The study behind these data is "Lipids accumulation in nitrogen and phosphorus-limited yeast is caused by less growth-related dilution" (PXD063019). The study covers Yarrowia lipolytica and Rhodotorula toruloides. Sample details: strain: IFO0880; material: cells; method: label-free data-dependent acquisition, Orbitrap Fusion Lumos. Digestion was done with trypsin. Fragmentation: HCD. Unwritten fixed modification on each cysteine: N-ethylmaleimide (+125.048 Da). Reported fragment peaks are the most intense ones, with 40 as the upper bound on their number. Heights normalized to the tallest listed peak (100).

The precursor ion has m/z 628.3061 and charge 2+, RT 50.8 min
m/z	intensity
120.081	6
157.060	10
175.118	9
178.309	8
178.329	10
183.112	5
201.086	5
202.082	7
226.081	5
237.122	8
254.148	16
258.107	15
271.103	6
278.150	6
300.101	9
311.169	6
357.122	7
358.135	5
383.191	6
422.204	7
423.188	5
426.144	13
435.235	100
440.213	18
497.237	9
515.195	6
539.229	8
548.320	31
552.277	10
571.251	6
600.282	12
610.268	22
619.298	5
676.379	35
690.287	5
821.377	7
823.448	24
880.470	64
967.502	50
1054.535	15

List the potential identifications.
GGSSSGFQIPYR 99%

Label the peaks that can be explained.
{"Imm-F": 120.081, "y1": 175.118, "b3": 202.082, "b4-H2O": 271.103, "b5-H2O": 358.135, "y3": 435.235, "y4": 548.320, "precursor-H2O(2+)": 619.298, "y5": 676.379, "b8-H2O": 690.287, "b9": 821.377, "y6": 823.448, "y7": 880.470, "y8": 967.502, "y9": 1054.535}

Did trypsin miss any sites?
None.

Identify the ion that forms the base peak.
That's y3 at m/z 435.235, in other words the last 3 residues (PYR), charge 1+.

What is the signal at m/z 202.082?
mz=202.082; ion=b3; description=the first 3 residues (GGS), charge 1+